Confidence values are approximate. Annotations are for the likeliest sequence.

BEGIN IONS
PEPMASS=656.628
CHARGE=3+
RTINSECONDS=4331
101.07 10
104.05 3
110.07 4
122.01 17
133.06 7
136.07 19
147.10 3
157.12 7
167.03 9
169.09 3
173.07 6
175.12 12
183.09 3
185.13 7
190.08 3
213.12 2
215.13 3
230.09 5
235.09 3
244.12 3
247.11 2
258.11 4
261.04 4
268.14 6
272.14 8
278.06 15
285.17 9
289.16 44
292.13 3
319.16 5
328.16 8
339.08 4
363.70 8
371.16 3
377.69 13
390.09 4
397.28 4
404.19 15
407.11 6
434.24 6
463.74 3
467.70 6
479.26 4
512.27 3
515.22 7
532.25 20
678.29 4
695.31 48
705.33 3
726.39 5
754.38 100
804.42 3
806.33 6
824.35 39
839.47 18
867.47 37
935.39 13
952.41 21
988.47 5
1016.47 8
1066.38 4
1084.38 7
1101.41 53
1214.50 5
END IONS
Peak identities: 754.38 is b7 | 1101.41 is y8 | 695.31 is y5 | 289.16 is y2 | 824.35 is y6 | 867.47 is b8 | 952.41 is y7 | 532.25 is y4 | 136.07 is immonium Y | 839.47 is a8 | 278.06 is int C(+45.99)Q | 404.19 is y3 | 377.69 is b7^2 | 935.39 is y7-17 | 175.12 is y1 | 101.07 is a1 | 285.17 is b2 | 1016.47 is b9 | 328.16 is b6^2 | 272.14 is y2-17 | 515.22 is y4-17 | 1084.38 is y8-17 | 268.14 is b2-17 | 434.24 is b8^2 | 467.70 is y7-18^2 | 1214.50 is y9 | 319.16 is b6-18^2 | 726.39 is a7 | 988.47 is a9 | 258.11 is int QE | 678.29 is y5-17 | 371.16 is int PASD | 292.13 is int YQ
Call: QRPASDVIC(+45.99)QEYQDNR, 99%
Modified residues: methylthio (MMTS) blocking on C9 | Formula: C79H126N26O29S2 | Explained intensity: 80% | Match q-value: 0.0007 | Species: Gallus gallus | Observed mass: 1966.862 Da | Cleavage: one end was not made by the enzyme

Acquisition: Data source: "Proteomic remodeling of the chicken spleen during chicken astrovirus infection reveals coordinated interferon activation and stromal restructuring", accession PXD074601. The specimen is from Gallus gallus. Experimental condition: strain: specific-pathogen-free White Leghorn; material: spleen; time: 4 days post-infection. Proteins were proteolysed with trypsin. What were the spectra measured on? Q Exactive.